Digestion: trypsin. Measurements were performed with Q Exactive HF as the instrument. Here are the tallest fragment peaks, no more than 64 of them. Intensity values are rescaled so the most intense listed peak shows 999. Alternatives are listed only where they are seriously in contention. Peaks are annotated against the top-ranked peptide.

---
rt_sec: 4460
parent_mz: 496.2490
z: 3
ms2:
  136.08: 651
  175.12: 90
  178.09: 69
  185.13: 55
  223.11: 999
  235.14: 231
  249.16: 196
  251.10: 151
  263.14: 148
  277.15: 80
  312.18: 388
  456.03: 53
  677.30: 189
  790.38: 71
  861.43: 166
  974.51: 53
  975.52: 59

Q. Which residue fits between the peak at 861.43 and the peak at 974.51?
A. gap=113.08; residue=leucine or isoleucine (L/I); residue mass=113.08

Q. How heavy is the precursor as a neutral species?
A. Evaluating 3 × (m/z − 1.00728) gives 1485.725 Da.

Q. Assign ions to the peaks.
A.
175.12  y1 +R
312.18  y2 +H
677.30  y5 +SYD
790.38  y6 +L
861.43  y7 +A
974.51  y8 +L
251.10  b2 +SY
223.11  a2
185.13  internal LA
235.14  internal YV-CO
249.16  internal YL-CO
263.14  internal YV
277.15  internal YL
136.08  imm(Y)

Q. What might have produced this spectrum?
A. SYVYLALSYDHR (confidence 0.99)

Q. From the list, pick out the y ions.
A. y1, y2, y5, y6, y7 and y8.

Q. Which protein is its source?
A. Dihydrolipoamide acetyltransferase component of pyruvate dehydrogenase complex (MTE01_15340, A0A4Y3QKW4, Microbacterium testaceum), residues 536 to 547; it is shared, with other genes numbering 5.

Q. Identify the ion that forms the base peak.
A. The identity of the m/z 223.11 peak is a2: the first 2 residues (SY), charge 1+, minus CO.